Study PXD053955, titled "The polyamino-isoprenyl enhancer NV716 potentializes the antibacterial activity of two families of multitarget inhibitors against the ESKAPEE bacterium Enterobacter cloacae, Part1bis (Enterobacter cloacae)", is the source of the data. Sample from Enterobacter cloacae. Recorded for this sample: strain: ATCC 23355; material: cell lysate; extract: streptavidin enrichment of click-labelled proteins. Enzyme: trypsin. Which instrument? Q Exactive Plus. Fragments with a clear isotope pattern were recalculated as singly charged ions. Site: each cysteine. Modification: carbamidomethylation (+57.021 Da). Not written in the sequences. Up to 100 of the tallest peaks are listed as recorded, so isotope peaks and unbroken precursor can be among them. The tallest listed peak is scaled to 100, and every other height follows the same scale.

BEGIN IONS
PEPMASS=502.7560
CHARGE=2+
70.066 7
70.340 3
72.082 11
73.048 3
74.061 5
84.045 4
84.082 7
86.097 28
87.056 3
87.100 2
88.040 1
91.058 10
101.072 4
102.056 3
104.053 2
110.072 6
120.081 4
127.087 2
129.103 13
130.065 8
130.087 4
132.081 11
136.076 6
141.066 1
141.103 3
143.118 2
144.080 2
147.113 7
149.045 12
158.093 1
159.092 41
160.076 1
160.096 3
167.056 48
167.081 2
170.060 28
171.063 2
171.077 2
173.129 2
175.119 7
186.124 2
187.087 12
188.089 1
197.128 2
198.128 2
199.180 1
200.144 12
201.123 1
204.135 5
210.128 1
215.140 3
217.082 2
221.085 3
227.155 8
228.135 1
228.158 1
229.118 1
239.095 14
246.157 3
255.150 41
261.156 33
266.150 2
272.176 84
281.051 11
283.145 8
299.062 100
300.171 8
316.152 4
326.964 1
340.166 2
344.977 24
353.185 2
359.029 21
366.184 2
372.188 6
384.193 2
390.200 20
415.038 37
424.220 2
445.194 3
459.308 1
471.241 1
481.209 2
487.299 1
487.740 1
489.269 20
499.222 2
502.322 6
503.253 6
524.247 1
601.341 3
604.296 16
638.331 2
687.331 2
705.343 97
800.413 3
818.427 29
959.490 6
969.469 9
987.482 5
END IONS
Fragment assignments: y1 +K 147.113 | y2 +G 204.135 | y3 +G 261.156 | y4 +E 390.200 | y5 +V 489.269 | y6 +D 604.296 | y7 +T 705.343 | y8 +I 818.427 | b2 +WI 300.171 | y1-H2O 129.103 | y1-NH3 130.087 | y2-H2O 186.124 | y4-H2O 372.188 | y4-NH3++ 187.087 | y7-H2O 687.331 | y8-H2O 800.413 | a2 272.176 | int IT-H2O 197.128 | int VE-CO 201.123 | int IT 215.140 | int TD 217.082 | int VE 229.118 | int TDV 316.152 | int TDVE 445.194 | immonium V 72.082 | immonium T 74.061 | immonium E-H2O 84.045 | immonium K-NH3 84.082 | immonium L/I 86.097 | immonium D 88.040 | immonium E 102.056 | immonium W 159.092 | immonium L/I isotope 87.100 | immonium W isotope 160.096
Proposed peptide: WITDVEGGK
Confidence in the match: almost certain, 99%
Other contenders: -
Molecular formula: C45H69N11O15 | Calculated monoisotopic mass: 1003.4975 Da | Share of listed intensity explained: 48% | Backbone bonds with an ion: 8 of 8 | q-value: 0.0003 | Taxon: Enterobacter cloacae | Measured neutral mass: 1003.497 Da | Stretches of unproven order: none